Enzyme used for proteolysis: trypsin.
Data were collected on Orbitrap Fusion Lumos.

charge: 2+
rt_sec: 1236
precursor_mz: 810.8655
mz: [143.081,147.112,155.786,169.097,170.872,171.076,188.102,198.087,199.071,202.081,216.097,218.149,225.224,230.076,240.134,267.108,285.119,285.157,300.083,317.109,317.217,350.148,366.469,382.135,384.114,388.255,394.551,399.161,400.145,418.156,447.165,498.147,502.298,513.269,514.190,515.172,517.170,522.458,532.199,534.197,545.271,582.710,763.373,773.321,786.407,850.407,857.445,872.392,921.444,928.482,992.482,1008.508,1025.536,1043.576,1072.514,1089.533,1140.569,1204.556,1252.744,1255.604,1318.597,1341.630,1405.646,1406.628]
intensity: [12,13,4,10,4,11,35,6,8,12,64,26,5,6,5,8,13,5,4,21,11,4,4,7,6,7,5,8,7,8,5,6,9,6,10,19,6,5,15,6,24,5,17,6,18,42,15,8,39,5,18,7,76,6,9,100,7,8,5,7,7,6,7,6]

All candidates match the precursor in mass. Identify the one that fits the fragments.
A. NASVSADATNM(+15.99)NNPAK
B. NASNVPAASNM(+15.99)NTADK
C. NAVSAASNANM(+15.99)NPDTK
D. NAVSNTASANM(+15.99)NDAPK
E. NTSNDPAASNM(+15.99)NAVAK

Candidate E. Matched b and y ions per candidate: 2 for A, 1 for B, 2 for C, 2 for D and 16 for E.

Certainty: almost certain
Interpreted peaks: 143.081 (AA internal); 147.112 (y1+); 169.097 (PA internal); 188.102 (a2+); 198.087 (b2-H2O+); 199.071 (b2-NH3+); 202.081 (SN internal); 216.097 (b2+); 218.149 (y2+); 230.076 (ND internal); 240.134 (PAA internal); 285.119 (b3-H2O+); 285.157 (NAV internal); 317.109 (SND internal); 317.217 (y3+); 388.255 (y4+); 399.161 (b4-H2O+); 400.145 (b4-NH3+); 418.156 (TSND internal); 447.165 (NM(+15.99)NA internal); 502.298 (y5+); 513.269 (y11-CH4SO++); 514.190 (b5-H2O+); 515.172 (b5-NH3+); 532.199 (b5+); 545.271 (y11++); 763.373 (y7+); 786.407 (y8-CH4SO+); 850.407 (y8+); 857.445 (y9-CH4SO+); 921.444 (y9+); 928.482 (y10-CH4SO+); 992.482 (y10+); 1025.536 (y11-CH4SO+); 1072.514 (y11-NH3+); 1089.533 (y11+); 1140.569 (y12-CH4SO+); 1204.556 (y12+); 1318.597 (y13+); 1341.630 (y14-CH4SO+); 1405.646 (y14+)